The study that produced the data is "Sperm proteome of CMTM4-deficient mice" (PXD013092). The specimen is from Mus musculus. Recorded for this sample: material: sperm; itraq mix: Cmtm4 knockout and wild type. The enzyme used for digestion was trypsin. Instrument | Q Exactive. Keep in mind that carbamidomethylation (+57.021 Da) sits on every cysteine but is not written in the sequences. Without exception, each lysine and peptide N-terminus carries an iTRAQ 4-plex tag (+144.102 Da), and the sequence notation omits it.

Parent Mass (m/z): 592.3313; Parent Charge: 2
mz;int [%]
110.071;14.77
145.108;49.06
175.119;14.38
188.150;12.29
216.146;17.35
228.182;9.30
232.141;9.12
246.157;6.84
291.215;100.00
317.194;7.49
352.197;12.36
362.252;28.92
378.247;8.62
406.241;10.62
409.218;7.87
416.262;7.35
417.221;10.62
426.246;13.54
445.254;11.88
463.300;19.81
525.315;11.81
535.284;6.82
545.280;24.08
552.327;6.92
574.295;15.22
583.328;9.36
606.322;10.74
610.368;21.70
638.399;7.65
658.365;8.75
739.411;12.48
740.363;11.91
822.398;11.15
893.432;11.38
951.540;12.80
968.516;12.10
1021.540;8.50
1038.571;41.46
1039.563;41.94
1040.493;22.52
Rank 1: ATQEFTAK
How sure: high, 99%
Chemical formula: C47[13C]6H86N12[15N]2O16
Monoisotopic mass: 1182.6488 Da
Precursor mass error: -0.7 ppm
Matched intensity: 47%
Bonds covered: 7 of 7
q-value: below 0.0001
Protein's organism: Mus musculus
Precursor neutral mass: 1182.648 Da
Residues whose order the peaks leave open: none
Fragment annotation: y1 291.215; cleaved tag 145.108; y2 362.252; y4 610.368; y3 463.300; b1 216.146; b4 574.295; y5 739.411; a1 188.150; y7 968.516; b3 445.254; p-H2O(2+) 583.328; b2 317.194